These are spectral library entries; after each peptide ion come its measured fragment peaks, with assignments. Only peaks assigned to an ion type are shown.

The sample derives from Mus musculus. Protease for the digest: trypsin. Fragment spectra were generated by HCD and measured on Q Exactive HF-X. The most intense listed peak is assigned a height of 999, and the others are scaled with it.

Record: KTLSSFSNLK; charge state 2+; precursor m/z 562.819
84.081 707 K-NH3 immonium
86.097 340 L/I immonium
87.056 53 N immonium
120.081 148 F immonium
129.102 999 y1-H2O+
147.113 198 y1+
461.267 30 y4+
695.375 47 y6+
782.403 99 y7+
895.491 132 y8+
979.510 29 y9-NH3+
996.527 135 y9+
How sure: near certain